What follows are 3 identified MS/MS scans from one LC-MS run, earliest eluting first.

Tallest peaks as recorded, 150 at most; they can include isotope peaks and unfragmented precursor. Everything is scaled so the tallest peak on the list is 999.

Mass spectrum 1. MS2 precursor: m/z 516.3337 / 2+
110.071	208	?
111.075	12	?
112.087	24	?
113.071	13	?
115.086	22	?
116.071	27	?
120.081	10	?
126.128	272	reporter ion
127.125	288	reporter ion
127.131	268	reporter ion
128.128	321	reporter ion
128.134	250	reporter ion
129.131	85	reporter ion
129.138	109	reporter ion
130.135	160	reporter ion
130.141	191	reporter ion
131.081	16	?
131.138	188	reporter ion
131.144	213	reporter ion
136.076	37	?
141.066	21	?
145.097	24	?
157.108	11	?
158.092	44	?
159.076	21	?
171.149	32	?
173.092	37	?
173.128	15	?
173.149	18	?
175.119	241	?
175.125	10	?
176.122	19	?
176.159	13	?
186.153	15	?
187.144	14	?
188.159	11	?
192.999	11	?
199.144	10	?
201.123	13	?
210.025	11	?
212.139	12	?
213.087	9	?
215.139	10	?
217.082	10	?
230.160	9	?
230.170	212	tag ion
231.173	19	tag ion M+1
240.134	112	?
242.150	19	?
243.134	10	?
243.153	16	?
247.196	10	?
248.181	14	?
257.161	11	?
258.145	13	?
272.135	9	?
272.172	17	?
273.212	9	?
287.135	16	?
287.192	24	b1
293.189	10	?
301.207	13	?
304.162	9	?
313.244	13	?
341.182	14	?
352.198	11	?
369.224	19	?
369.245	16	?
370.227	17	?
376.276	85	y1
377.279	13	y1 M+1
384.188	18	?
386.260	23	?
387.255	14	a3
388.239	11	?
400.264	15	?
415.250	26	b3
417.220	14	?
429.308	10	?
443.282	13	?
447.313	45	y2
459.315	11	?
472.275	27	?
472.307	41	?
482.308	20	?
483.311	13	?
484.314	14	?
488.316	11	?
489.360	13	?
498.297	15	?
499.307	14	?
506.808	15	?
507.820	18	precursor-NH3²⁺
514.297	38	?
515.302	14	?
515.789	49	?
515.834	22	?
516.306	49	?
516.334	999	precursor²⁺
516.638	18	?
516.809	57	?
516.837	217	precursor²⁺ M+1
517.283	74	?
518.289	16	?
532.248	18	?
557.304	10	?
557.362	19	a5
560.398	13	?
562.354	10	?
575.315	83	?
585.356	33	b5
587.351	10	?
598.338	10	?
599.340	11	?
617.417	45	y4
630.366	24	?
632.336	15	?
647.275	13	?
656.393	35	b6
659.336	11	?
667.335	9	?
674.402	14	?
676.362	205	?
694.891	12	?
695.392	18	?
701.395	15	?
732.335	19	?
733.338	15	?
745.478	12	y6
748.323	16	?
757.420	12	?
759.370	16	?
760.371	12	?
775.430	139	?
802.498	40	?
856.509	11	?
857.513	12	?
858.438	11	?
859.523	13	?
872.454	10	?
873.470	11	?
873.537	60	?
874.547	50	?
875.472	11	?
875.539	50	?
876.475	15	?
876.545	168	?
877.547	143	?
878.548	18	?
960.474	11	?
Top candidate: (+229.16)-GAGLGAK(+229.16), probable, 85%
Molecular formula: C40[13C]8H84N10[15N]2O12
Bonds covered: 4 of 6
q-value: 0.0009
Species: Mus musculus
Measured neutral mass: 1030.653 Da

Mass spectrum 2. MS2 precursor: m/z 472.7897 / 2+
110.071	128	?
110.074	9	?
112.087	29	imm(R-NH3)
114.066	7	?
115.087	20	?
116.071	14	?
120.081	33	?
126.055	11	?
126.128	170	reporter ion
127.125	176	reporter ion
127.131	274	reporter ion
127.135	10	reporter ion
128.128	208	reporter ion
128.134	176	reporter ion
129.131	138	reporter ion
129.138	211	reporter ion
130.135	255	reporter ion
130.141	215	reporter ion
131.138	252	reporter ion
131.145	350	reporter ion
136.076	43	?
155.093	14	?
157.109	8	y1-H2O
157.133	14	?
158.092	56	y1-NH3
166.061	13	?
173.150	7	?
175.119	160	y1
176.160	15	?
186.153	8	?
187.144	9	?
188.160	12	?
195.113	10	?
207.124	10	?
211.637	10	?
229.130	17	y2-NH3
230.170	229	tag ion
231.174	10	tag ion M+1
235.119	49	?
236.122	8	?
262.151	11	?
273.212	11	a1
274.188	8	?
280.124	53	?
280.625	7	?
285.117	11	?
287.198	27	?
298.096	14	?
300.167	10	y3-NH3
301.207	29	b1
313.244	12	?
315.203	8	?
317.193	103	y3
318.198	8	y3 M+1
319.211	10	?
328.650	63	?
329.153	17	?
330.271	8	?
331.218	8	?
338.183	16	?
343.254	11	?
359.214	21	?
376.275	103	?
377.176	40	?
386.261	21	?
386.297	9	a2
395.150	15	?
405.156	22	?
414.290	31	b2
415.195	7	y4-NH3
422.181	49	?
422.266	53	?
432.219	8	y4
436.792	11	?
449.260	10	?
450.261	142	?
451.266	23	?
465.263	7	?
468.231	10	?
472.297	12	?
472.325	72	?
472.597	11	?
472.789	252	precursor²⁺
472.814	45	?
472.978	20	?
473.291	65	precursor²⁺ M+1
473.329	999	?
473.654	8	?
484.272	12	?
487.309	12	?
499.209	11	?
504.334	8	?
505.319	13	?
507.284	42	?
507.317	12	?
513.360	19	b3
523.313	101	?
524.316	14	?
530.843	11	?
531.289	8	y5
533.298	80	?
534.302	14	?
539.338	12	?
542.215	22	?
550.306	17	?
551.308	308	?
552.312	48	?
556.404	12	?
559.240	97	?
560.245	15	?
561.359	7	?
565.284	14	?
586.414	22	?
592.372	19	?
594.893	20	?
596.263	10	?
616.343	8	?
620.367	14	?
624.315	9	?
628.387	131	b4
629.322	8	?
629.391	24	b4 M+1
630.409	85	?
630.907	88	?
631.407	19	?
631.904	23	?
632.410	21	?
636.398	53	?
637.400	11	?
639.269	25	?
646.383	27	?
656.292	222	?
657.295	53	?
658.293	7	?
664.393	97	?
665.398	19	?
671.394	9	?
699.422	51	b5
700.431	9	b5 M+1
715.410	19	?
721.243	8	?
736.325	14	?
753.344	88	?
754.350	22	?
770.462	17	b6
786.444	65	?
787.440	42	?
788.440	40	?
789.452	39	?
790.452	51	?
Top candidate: (+229.16)-AIVDAAR, secure, 99%
Molecular formula: C38[13C]4H74N11[15N]O12
Bonds covered: 6 of 6
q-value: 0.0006
Species: Mus musculus
Measured neutral mass: 943.565 Da
Probable second peptide in the scan: (+229.16)-GYTLPPHC(+57.02)SR [z=3] - 262.151 = y2, 422.181 = y3, 559.240 = y4, 656.292 = y5, 753.344 = y6

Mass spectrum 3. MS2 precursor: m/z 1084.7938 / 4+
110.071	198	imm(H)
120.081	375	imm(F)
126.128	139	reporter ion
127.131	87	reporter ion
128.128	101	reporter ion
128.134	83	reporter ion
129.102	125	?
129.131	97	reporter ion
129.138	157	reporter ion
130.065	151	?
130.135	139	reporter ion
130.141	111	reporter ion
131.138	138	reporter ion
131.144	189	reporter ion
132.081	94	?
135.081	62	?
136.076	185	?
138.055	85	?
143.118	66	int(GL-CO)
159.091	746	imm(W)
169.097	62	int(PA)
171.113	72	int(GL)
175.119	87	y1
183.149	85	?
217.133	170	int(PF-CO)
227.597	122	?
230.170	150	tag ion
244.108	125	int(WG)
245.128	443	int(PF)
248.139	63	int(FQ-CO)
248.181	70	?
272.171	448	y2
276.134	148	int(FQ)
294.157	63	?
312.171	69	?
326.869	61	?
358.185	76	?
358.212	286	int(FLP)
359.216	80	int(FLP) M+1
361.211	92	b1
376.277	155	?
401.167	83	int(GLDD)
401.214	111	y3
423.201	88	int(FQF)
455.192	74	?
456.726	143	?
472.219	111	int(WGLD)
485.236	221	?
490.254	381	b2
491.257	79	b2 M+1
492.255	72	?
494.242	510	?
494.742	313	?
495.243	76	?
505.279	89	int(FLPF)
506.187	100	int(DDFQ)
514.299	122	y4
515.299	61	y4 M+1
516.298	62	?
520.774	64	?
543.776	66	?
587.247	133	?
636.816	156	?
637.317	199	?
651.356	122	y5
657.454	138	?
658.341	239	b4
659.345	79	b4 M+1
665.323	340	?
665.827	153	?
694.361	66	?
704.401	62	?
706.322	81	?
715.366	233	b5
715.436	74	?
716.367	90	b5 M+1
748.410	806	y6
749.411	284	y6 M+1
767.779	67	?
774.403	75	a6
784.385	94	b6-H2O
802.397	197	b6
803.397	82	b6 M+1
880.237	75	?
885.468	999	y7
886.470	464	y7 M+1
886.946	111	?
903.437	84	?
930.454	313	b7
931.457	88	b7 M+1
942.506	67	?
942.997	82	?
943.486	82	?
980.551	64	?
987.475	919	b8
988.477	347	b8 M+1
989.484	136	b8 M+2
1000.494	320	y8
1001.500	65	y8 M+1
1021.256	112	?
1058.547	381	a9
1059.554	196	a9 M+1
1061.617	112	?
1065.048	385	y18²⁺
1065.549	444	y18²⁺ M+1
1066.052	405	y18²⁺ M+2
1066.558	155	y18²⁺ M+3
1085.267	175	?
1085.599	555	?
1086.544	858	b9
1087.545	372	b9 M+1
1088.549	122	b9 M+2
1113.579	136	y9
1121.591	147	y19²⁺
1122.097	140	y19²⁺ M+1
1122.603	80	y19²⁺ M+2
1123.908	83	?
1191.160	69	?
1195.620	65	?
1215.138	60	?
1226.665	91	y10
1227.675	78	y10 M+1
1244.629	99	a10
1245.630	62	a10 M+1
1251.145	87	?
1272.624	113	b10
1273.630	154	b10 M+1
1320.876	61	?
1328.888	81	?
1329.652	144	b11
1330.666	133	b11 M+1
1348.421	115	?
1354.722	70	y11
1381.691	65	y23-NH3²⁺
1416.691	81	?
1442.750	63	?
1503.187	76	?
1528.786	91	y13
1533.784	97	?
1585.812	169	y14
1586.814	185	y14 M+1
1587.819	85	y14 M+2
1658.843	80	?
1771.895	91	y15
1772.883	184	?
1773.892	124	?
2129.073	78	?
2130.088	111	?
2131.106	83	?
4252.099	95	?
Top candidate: (+229.16)-MEPAGSQGVWGLDDFQFLPFIWGSSQLIDHPHLEPR, secure, 99%
Molecular formula: C198[13C]4H292N49[15N]O55S
Bonds covered: 26 of 35
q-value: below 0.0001
Species: Mus musculus
Measured neutral mass: 4335.146 Da

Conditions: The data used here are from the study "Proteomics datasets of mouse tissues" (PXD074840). Sample organism: Mus musculus. Tissue-resolved proteome and N-glycoproteome atlas of adult male and female C57BL/6N mice across many tissues. Each tissue was analysed as a TMT 11-plex set of five males and five females plus a pooled reference. Recorded for this sample: strain: C57BL/6N; sex: male and female mixed in TMT set. enzyme=trypsin. Instrument: Orbitrap Exploris 240, HCD.